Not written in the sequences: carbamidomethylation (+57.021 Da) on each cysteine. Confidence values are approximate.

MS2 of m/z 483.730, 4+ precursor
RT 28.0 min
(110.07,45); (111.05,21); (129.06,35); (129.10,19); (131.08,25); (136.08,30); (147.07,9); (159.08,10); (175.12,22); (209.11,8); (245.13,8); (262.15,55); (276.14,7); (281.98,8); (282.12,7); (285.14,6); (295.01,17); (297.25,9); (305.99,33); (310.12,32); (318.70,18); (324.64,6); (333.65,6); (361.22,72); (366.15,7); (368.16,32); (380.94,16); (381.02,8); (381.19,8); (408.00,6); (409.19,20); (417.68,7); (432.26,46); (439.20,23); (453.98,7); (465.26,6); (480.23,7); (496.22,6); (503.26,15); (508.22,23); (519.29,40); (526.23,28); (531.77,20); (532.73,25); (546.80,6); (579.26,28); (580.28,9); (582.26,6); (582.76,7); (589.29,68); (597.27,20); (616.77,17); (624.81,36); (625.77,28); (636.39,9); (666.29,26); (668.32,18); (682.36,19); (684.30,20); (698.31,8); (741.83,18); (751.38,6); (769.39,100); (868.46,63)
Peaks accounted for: 175.12 (y1) | 262.15 (y2) | 361.22 (y3) | 432.26 (y4) | 519.29 (y5) | 682.36 (y6) | 769.39 (y7) | 868.46 (y8) | 503.26 (y9^2) | 531.77 (y10^2) | 589.29 (y11^2) | 624.81 (y12^2) | 668.32 (y13^2) | 368.16 (b3) | 439.20 (b4) | 526.23 (b5) | 597.27 (b6) | 684.30 (b7) | 532.73 (b11^2) | 582.26 (b12^2) | 625.77 (b13^2) | 245.13 (y2-NH3) | 751.38 (y7-H2O) | 580.28 (y11-H2O^2) | 508.22 (b5-H2O) | 579.26 (b6-H2O) | 666.29 (b7-H2O) | 333.65 (b7-H2O^2) | 616.77 (b13-H2O^2) | 698.31 (b14-H2O^2) | 741.83 (b15-H2O^2) | 131.08 (int AS-CO) | 159.08 (int AS) | 209.11 (int HA) | 310.12 (int N(deam)GH) | 381.19 (int GHVS) | 409.19 (int N(deam)GHV) | 110.07 (immonium H) | 136.08 (immonium Y) | 582.76 (b12^2 isotope)
Peptide candidates:
- TEHASASAN(deam)GHVSYSAVSR, 0.99
Modified residues: deamidation on N9
Chemical formula: C79H122N26O31
Calculated monoisotopic mass: 1930.8769 Da
Taxon: Homo sapiens
Observed mass: 1930.891 Da
Stretches of unproven order: T1-H3

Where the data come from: Biological source: Homo sapiens. Ion dissociation was performed by HCD.